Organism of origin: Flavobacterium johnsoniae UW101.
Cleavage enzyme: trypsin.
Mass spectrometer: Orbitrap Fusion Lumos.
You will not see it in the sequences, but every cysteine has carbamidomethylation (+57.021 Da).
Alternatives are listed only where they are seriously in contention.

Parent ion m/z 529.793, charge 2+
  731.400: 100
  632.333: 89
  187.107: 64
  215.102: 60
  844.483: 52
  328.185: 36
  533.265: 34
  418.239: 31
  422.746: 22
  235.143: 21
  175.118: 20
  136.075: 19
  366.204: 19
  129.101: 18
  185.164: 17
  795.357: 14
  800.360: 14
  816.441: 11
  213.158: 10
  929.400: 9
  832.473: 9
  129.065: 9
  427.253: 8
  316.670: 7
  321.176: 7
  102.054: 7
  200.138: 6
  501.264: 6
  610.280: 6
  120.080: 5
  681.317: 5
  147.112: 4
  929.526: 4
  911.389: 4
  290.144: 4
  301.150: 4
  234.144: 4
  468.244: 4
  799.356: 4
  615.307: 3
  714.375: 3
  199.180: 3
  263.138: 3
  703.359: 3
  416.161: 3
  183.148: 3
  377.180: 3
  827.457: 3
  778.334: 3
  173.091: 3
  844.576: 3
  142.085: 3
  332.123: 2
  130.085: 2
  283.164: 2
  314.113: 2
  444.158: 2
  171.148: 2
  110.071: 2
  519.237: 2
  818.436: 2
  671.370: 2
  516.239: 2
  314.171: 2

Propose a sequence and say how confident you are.
DVIVVN(+0.98)KDR, very strong, 99%

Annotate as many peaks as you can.
175.118: y1, 185.164: internal VI-CO, 187.107: a2, 213.158: internal VI, 215.102: b2, 290.144: y2, 314.171: internal VVN(+0.98), 316.670: y5 2+, 328.185: b3, 366.204: y6 2+, 418.239: y3, 422.746: y7 2+, 427.253: b4, 516.239: y4-NH3, 533.265: y4, 615.307: y5-NH3, 632.333: y5, 714.375: y6-NH3, 731.400: y6, 827.457: y7-NH3, 844.483: y7

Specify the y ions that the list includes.
y1, y2, y3, y4, y5, y6 and y7.

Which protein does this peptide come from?
3-hydroxyacyl-CoA dehydrogenase, NAD-binding (Fjoh_4753, A5FAL7), residues 674 to 682.

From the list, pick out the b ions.
b2, b3 and b4.